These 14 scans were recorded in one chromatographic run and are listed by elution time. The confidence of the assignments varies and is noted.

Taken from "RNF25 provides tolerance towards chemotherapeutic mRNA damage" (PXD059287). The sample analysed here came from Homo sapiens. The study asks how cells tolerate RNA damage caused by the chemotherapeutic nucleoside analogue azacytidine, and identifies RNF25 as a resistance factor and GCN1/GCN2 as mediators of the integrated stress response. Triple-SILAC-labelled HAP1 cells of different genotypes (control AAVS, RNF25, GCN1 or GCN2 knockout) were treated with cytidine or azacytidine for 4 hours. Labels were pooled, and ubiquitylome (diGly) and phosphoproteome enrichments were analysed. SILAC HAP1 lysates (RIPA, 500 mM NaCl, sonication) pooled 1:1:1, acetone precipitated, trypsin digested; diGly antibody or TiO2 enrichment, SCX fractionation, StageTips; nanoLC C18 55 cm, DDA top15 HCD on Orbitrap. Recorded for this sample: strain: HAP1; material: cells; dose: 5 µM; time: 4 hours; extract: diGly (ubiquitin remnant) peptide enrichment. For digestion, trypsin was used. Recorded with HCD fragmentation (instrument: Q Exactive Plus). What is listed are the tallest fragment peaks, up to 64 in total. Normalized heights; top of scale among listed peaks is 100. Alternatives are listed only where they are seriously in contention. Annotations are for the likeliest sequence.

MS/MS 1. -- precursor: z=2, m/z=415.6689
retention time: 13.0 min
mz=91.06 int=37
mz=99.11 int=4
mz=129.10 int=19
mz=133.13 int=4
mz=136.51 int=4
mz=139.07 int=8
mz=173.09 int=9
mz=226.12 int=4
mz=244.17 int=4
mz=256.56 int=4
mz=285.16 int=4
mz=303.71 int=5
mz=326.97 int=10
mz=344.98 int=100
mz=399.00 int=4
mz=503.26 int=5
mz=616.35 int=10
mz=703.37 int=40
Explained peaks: none
Possible sequences: unknown

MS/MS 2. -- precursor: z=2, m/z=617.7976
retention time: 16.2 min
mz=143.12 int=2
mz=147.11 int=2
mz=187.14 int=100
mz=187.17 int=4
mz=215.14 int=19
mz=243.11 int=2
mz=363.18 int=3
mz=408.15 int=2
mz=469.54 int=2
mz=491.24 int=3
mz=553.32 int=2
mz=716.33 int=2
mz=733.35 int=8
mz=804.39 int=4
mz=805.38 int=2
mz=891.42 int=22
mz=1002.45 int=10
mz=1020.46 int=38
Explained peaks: 147.11 (y_1) | 363.18 (y_3) | 491.24 (y_4) | 733.35 (y_6) | 804.39 (y_7) | 891.42 (y_8) | 1020.46 (y_9) | 215.14 (b_2) | 716.33 (y_6-NH3) | 1002.45 (y_9-H2O) | 187.14 (a_2) | 243.11 (int(NQ))
Possible sequences:
1. TIESANQQTDK (95%)
Precursor error: -2.5 ppm; Order not fixed by the main ion series: T1-I2, N6-Q7, T9-D10

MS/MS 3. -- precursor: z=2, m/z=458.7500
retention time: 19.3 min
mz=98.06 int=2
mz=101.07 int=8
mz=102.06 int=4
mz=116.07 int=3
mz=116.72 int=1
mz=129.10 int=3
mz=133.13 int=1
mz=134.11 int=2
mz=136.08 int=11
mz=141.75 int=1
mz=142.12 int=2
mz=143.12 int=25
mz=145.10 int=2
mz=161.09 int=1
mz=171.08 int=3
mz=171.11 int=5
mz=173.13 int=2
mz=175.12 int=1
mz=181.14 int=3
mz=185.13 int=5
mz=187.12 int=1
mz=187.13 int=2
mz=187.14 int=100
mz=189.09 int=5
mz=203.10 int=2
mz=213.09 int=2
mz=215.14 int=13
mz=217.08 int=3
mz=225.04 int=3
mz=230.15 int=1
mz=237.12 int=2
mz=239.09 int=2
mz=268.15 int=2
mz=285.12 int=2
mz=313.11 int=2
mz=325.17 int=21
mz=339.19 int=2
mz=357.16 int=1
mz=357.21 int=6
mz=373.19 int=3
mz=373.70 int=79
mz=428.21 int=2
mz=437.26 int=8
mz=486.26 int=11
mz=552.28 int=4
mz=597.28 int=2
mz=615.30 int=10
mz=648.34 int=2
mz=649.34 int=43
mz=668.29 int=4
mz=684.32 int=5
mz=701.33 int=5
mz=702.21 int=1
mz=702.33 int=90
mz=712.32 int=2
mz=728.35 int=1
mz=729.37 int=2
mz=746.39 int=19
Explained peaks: none
Possible sequences: no reliable match

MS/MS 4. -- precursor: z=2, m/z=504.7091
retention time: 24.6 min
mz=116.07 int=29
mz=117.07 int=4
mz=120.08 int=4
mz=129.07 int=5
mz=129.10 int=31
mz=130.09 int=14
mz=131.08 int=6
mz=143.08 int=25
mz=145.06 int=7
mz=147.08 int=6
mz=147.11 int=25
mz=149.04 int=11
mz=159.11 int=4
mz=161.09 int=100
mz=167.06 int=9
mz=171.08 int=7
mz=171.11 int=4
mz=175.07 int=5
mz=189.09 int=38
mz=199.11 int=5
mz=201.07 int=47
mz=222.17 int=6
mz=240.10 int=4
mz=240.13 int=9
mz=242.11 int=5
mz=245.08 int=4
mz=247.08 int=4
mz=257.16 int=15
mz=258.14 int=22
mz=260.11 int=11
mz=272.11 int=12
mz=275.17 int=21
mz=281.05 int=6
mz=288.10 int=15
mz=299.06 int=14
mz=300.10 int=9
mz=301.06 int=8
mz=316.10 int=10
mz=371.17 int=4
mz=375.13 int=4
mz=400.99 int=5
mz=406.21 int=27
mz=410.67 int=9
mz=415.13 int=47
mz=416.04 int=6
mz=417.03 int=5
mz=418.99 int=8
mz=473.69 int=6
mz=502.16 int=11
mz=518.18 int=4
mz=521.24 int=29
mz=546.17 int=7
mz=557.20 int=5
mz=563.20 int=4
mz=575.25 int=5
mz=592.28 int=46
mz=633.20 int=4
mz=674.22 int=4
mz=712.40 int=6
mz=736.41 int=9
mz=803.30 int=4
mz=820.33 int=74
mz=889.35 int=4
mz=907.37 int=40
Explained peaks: 147.11 (y_1) | 275.17 (y_2) | 406.21 (y_3) | 521.24 (y_4) | 592.28 (y_5) | 820.33 (y_6) | 410.67 (y_6++) | 907.37 (y_7) | 189.09 (b_2) | 129.10 (y_1-H2O) | 130.09 (y_1-NH3) | 257.16 (y_2-H2O) | 258.14 (y_2-NH3) | 575.25 (y_5-NH3) | 803.30 (y_6-NH3) | 889.35 (y_7-H2O) | 171.08 (b_2-H2O) | 161.09 (a_2) | 247.08 (int(DM)) | 260.11 (int(MQ)) | 272.11 (int(C[+125.0477]A-CO)) | 288.10 (int(SC[+125.0477]-CO)) | 300.10 (int(C[+125.0477]A)) | 316.10 (int(SC[+125.0477])) | 375.13 (int(DMQ)) | 415.13 (int(C[+125.0477]AD)) | 502.16 (int(SC[+125.0477]AD)) | 546.17 (int(C[+125.0477]ADM))
Possible sequences:
1. TSC[+125.0477]ADMQK (90%)

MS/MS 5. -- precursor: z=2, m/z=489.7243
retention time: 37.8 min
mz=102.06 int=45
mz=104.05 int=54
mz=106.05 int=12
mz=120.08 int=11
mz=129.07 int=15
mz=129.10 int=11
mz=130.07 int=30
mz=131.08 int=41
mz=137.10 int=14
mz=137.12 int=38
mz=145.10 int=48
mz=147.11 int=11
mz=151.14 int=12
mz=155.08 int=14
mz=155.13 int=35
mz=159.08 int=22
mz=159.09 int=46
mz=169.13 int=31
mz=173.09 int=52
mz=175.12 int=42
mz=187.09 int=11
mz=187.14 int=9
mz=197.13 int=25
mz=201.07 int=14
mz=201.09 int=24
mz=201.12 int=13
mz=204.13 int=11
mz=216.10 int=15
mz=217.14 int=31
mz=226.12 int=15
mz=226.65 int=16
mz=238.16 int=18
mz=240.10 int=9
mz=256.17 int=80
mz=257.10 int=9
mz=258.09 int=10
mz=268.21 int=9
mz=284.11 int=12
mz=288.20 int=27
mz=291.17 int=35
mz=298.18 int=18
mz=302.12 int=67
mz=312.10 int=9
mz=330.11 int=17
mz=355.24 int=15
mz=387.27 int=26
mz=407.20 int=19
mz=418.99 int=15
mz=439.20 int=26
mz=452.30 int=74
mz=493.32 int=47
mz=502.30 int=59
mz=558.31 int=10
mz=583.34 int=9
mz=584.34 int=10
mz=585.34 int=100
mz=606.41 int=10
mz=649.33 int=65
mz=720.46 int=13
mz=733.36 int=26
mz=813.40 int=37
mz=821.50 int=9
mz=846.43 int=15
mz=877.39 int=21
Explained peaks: 175.12 (y_1) | 288.20 (y_2) | 387.27 (y_3) | 502.30 (y_4) | 649.33 (y_5) | 877.39 (y_6) | 439.20 (y_6++) | 330.11 (b_2) | 585.34 (y_5-CH4SO) | 813.40 (y_6-CH4SO) | 407.20 (y_6-CH4SO++) | 312.10 (b_2-H2O) | 302.12 (a_2) | 104.05 (M immonium)
Possible sequences:
1. TC[+125.0477]M[+15.9949]DVLR (90%)

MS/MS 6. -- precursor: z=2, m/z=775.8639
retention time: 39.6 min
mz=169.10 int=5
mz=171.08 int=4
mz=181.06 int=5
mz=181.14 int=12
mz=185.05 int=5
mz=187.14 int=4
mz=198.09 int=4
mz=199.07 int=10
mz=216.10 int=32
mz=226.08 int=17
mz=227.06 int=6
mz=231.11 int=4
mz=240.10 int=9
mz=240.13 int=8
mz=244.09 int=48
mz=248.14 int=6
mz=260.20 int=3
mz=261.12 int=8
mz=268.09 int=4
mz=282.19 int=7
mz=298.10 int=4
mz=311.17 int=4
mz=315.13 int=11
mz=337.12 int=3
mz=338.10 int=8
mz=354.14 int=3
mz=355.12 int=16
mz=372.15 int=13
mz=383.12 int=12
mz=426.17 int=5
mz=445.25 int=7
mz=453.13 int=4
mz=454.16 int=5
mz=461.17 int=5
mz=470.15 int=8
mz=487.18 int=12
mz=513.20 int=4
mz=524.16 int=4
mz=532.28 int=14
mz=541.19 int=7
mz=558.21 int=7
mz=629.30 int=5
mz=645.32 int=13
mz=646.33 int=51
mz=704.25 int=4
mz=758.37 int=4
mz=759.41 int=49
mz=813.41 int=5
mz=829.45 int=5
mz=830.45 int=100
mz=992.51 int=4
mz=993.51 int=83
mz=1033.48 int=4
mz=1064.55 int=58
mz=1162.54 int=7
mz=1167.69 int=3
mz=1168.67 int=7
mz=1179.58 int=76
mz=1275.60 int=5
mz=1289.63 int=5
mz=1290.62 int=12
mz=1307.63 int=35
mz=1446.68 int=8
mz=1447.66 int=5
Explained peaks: none
Possible sequences: none found

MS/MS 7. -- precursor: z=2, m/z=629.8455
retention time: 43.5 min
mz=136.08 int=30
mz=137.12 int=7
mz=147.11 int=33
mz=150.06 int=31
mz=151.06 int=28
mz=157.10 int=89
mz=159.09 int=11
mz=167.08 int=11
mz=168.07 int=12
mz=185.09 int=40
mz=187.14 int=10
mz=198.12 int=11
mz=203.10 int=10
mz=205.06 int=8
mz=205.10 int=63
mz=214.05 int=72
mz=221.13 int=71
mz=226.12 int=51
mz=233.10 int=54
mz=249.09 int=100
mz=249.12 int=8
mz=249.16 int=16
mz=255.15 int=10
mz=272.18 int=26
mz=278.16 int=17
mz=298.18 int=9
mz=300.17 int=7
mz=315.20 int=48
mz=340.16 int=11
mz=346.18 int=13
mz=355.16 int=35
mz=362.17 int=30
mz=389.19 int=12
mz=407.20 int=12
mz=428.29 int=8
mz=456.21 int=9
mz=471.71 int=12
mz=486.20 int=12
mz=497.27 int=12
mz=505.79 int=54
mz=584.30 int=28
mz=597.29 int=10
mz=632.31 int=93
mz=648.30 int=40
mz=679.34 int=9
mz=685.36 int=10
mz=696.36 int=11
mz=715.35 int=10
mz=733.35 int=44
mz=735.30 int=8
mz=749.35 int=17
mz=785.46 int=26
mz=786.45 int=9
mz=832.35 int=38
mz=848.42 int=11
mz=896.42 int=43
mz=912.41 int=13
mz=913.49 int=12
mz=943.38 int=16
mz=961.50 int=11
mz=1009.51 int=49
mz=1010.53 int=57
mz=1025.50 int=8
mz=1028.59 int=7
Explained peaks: 147.11 (y_1) | 315.20 (y_3) | 428.29 (y_4) | 785.46 (y_8) | 505.79 (y_10++) | 249.12 (b_2) | 346.18 (b_3) | 298.18 (y_3-NH3) | 497.27 (y_10-NH3++) | 221.13 (a_2)
Possible sequences:
1. TFPQNGSVLPAK (80%)
Likely also present: TM(+15.99)LYTPQEMK, 2+, precursor 629.30. Ions: 249.09 (b_2) | 278.16 (y_2) | 362.17 (b_3) | 407.20 (y_3) | 632.31 (y_5) | 733.35 (y_6) | 896.42 (y_7) | 1009.51 (y_8)

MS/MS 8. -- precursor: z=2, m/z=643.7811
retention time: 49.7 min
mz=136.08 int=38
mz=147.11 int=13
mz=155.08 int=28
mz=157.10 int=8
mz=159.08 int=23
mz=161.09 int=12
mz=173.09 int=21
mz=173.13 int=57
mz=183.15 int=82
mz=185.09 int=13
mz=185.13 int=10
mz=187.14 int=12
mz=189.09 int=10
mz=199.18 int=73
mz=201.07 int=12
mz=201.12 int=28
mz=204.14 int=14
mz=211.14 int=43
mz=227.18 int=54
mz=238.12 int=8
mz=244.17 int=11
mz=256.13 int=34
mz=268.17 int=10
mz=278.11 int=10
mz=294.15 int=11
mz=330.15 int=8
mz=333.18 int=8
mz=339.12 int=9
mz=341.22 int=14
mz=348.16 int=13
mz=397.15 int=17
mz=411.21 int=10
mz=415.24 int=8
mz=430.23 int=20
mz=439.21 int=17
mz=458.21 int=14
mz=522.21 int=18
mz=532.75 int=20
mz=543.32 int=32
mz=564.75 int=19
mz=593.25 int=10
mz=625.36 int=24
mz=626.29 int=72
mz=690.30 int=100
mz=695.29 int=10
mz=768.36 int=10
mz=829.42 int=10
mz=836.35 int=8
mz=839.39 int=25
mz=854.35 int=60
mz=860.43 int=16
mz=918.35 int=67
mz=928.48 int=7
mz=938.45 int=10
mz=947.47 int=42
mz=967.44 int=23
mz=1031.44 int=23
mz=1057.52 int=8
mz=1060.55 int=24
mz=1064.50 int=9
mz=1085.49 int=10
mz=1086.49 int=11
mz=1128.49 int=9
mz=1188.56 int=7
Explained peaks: 147.11 (y_1) | 294.15 (y_2) | 522.21 (y_3) | 593.25 (y_4) | 690.30 (y_5) | 918.35 (y_6) | 1031.44 (y_7) | 1128.49 (y_8) | 564.75 (y_8++) | 159.08 (b_2) | 256.13 (b_3) | 458.21 (y_3-CH4SO) | 854.35 (y_6-CH4SO) | 967.44 (y_7-CH4SO) | 1064.50 (y_8-CH4SO) | 532.75 (y_8-CH4SO++) | 238.12 (b_3-H2O) | 268.17 (int(GPL)) | 397.15 (int(C[+125.0477]PA))
Possible sequences:
1. TGPLC[+125.0477]PAC[+125.0477]M[+15.9949]K (90%)

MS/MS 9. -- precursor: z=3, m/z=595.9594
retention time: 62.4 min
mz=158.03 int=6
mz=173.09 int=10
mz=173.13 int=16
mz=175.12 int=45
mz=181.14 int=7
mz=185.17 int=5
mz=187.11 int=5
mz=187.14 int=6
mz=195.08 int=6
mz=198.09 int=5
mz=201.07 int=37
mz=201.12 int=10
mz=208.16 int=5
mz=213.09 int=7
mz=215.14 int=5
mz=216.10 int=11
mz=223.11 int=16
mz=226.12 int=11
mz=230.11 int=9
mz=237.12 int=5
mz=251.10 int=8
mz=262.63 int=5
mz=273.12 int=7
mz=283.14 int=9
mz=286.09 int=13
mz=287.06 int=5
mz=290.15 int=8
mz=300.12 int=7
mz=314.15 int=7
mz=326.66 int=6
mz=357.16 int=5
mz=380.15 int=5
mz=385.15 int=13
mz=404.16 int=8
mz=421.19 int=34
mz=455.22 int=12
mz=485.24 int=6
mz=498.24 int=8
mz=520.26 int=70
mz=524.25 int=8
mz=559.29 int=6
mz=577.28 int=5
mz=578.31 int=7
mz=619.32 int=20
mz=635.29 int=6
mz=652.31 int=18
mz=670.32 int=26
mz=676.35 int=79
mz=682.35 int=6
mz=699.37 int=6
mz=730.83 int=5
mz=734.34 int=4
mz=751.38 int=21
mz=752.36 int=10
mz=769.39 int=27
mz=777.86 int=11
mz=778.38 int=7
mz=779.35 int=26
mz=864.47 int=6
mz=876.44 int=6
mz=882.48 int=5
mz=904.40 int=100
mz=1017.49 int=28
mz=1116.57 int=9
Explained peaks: 175.12 (y_1) | 290.15 (y_2) | 421.19 (y_3) | 520.26 (y_4) | 619.32 (y_5) | 676.35 (y_6) | 904.40 (y_7) | 1017.49 (y_8) | 173.09 (b_2) | 230.11 (b_3) | 455.22 (b_5) | 670.32 (b_7) | 769.39 (b_8) | 882.48 (b_9) | 273.12 (y_2-NH3) | 404.16 (y_3-NH3) | 524.25 (b_6-H2O) | 652.31 (b_7-H2O) | 751.38 (b_8-H2O) | 752.36 (b_8-NH3) | 198.09 (int(QS-H2O)) | 216.10 (int(QS)) | 226.12 (int(PQ)) | 283.14 (int(GPQ)) | 286.09 (int(C[+125.0477]G)) | 498.24 (int(VLC[+125.0477]G))
Possible sequences:
1. TAGPQSQVLC[+125.0477]GVVMDR (90%)

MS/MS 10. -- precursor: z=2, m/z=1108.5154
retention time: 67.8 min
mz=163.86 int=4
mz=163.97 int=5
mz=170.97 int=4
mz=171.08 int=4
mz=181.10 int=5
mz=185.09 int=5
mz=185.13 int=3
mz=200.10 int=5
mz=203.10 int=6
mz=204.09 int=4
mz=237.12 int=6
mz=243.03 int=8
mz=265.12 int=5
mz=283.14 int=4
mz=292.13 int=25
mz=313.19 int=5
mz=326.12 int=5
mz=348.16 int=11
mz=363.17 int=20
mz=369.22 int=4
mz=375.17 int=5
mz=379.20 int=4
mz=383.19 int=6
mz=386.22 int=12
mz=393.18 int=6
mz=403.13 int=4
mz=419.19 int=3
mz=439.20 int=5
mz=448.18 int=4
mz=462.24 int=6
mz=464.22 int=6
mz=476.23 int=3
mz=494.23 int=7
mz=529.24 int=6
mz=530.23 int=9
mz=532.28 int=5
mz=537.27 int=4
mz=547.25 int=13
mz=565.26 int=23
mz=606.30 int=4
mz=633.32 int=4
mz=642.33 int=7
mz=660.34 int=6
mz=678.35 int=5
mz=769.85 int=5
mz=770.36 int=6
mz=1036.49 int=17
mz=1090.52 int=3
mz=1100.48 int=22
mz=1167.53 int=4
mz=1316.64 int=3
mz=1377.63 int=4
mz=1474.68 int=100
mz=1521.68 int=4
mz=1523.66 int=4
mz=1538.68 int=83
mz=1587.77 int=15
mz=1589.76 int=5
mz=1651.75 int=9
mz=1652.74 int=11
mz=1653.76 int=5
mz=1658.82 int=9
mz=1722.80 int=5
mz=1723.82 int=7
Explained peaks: 386.22 (y_3) | 606.30 (y_5) | 1100.48 (y_9) | 1538.68 (y_12) | 769.85 (y_12++) | 1651.75 (y_13) | 1722.80 (y_14) | 203.10 (b_2) | 494.23 (b_4) | 565.26 (b_5) | 678.35 (b_6) | 1036.49 (y_9-CH4SO) | 1377.63 (y_11-CH4SO) | 1474.68 (y_12-CH4SO) | 1587.77 (y_13-CH4SO) | 185.09 (b_2-H2O) | 348.16 (b_3-H2O) | 547.25 (b_5-H2O) | 660.34 (b_6-H2O) | 537.27 (a_5) | 313.19 (int(QAL)) | 363.17 (int(YQA)) | 375.17 (int(YPN)) | 393.18 (int(TYQ)) | 439.20 (int(LPC[+125.0477])) | 464.22 (int(TYQA)) | 770.36 (y_12++ isotope) | 1723.82 (y_14 isotope)
Possible sequences:
1. TTYQALPC[+125.0477]LPSM[+15.9949]YGYPNR (90%)

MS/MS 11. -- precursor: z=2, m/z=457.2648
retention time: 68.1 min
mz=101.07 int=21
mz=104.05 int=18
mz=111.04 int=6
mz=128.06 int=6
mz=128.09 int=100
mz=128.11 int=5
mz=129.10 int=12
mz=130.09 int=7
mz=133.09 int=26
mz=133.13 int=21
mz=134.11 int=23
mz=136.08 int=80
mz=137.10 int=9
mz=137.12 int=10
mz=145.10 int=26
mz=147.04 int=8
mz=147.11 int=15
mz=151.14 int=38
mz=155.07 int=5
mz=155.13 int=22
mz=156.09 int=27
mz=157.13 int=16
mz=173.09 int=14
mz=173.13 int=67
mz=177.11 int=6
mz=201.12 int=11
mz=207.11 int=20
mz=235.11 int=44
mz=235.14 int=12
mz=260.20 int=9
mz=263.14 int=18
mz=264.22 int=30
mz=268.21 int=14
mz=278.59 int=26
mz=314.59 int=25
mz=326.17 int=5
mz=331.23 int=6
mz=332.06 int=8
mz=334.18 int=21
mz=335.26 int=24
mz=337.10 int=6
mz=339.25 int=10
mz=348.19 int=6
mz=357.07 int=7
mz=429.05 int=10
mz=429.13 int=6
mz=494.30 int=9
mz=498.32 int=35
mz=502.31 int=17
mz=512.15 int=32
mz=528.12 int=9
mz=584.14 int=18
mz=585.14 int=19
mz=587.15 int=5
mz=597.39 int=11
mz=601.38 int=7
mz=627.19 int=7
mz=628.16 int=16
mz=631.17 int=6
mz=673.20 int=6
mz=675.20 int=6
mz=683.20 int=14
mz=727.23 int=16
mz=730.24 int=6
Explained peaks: none
Possible sequences: no peptide assigned

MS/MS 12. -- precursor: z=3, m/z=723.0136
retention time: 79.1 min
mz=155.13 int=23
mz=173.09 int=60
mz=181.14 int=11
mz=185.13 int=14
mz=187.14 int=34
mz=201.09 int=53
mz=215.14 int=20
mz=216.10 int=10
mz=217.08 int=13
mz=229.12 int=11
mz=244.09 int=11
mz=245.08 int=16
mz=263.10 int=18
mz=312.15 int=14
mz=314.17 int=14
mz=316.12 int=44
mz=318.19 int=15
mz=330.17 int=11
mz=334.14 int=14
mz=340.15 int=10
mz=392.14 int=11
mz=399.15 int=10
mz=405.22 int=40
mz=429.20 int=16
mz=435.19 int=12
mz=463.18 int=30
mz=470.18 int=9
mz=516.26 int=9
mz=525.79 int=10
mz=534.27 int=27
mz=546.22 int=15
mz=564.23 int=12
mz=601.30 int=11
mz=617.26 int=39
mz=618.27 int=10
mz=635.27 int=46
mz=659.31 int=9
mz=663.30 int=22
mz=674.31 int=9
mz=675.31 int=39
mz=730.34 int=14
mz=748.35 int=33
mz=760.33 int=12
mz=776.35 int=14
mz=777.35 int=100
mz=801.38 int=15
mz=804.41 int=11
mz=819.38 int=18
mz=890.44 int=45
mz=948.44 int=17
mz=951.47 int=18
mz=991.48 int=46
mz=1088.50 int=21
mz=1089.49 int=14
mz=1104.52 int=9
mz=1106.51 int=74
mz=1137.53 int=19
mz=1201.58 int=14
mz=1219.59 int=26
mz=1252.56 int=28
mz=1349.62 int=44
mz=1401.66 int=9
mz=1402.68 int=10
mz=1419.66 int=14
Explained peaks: none
Possible sequences: not identified

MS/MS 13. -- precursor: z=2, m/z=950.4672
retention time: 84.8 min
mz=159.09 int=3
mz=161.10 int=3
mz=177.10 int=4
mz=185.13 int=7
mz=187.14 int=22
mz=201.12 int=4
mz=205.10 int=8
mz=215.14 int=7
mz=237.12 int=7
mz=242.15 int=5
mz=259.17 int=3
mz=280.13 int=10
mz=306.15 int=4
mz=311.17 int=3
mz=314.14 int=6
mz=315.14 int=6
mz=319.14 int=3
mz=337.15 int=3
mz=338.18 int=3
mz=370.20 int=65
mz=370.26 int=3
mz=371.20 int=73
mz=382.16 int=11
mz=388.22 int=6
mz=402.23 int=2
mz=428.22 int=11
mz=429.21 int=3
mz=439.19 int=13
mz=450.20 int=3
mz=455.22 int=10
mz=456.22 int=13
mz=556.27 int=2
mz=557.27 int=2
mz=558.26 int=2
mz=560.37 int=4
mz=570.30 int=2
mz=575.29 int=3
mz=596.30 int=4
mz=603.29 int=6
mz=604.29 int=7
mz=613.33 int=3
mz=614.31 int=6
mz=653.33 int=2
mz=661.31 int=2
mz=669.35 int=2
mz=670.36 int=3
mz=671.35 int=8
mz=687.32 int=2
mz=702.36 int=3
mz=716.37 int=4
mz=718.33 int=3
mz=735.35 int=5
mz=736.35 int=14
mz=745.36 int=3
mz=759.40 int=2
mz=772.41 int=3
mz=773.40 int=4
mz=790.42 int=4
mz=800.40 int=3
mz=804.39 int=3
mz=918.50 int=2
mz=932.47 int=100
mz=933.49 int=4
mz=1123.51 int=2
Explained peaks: none
Possible sequences: unidentified

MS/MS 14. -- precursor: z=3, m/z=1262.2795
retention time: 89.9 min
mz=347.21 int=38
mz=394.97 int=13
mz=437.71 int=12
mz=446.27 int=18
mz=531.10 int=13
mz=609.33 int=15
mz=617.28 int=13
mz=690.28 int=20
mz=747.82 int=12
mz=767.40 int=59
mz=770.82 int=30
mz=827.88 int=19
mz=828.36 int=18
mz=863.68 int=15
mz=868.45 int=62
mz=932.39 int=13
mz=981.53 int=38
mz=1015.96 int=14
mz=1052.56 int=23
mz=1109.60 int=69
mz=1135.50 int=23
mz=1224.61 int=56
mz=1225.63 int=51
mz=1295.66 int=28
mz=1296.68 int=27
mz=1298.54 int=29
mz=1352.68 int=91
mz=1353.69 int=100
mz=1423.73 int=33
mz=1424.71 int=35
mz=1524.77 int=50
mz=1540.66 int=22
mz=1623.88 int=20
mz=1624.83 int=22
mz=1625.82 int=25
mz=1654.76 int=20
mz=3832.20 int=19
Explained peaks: none
Possible sequences: unknown